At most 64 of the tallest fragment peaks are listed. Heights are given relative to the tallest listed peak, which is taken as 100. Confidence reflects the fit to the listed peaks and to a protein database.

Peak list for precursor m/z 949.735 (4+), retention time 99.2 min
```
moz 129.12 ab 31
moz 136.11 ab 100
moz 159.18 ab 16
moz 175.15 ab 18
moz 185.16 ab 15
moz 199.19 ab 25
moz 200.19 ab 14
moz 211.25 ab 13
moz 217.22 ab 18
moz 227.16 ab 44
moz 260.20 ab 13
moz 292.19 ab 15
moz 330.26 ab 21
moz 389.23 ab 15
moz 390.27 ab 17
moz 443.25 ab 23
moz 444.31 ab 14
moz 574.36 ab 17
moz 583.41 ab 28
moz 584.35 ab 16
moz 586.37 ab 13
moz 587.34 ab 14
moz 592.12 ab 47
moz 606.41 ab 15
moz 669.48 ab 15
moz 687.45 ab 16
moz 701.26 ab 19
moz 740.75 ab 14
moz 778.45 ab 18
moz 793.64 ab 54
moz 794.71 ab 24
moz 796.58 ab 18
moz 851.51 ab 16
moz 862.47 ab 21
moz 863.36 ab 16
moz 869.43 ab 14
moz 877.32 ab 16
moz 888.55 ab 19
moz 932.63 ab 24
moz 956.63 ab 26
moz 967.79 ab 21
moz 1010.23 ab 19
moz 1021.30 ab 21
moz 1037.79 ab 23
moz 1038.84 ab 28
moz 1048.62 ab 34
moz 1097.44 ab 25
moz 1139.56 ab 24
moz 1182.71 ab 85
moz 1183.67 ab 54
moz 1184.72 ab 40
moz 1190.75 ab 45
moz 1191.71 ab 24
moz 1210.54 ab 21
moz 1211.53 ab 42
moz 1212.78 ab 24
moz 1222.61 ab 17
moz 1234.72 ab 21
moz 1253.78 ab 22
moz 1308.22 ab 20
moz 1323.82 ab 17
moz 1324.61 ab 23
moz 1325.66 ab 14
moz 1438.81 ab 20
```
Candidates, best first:
1) SIDREKYEQFALYGYATTADGYAPEYPLPLIIK - 0.90
Mods: none
Molecular formula: C178H263N39O53
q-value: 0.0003
Protein: Desmocollin-1 (DSC1, Q08554)
Precursor neutral mass: 3794.911 Da
Matched peaks: 129.12: y1-H2O | 136.11: Imm-Y | 260.20: y2 | 292.19: y5²⁺ or b5-H2O²⁺ | 583.41: y5 | 592.12: y10²⁺ | 793.64: y7 | 794.71: y7+i | 932.63: b15²⁺ | 956.63: y8 | 1048.62: y19²⁺ | 1182.71: y10 | 1183.67: y10+i | 1190.75: b21²⁺ | 1253.78: y11 | 1324.61: y24²⁺

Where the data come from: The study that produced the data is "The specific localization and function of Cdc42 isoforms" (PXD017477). The sample analysed here came from Homo sapiens. The protease used was trypsin. Measured on Orbitrap Fusion (HCD). MS2 resolution: low (0.5 m/z tolerance).